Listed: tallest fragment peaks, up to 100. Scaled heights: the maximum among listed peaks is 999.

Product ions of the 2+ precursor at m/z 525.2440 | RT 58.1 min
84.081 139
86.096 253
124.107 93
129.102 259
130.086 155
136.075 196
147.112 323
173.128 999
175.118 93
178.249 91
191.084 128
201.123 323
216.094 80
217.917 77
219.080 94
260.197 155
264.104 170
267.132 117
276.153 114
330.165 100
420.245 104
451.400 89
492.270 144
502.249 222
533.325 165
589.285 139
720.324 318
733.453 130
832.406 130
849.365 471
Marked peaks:
imm. K-NH3 84.081
imm. L/I 86.096
y1-H2O 129.102
y1-NH3 130.086
y1 147.112
a2 173.128
MS-CO internal 191.084
b2 201.123
MS internal 219.080
y2 276.153
b3 330.165
y4 502.249
y5 589.285
y6 720.324
y7 849.365
Shortlist: {"SLEMSPEEK": "confident"}
Elemental formula: C43H72N10O18S
Explained intensity: 69%
Bond coverage: 6 of 8
Measured neutral mass: 1048.473 Da

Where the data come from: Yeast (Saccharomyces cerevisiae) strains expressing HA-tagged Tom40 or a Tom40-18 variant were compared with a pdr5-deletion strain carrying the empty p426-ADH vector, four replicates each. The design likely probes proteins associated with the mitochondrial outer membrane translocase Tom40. Sample details: organism: Saccharomyces cerevisiae. enzyme=trypsin. Peptides were fragmented with HCD.